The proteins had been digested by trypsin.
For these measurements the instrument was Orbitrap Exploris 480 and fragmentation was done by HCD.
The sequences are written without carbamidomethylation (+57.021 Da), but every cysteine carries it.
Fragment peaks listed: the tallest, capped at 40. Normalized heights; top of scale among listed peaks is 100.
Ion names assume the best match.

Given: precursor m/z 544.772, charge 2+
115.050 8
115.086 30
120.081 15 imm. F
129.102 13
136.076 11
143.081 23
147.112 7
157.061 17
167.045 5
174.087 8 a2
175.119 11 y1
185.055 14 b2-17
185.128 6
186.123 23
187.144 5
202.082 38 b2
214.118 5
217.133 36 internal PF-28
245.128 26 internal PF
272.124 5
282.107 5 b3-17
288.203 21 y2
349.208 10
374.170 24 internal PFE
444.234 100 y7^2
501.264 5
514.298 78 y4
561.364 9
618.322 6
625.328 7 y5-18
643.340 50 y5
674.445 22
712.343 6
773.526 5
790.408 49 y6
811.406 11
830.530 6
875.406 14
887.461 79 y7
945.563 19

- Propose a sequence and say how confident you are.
  SNPFEPEIR
Certainty: confident
Also possible: none found

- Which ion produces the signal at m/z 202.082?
  That's b2 at m/z 202.082, in other words the first 2 residues (SN), charge 1+.

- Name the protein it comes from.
  Succinyl-diaminopimelate desuccinylase (dapE, A0A6N2RAT3, Bacteroides intestinalis), residues 100 to 108; it is shared, with other genes numbering 3.

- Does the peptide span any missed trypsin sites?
  Missed cleavages: none.

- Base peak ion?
  The annotation at m/z 444.234 is y7^2, which stands for the last 7 residues (PFEPEIR), charge 2+.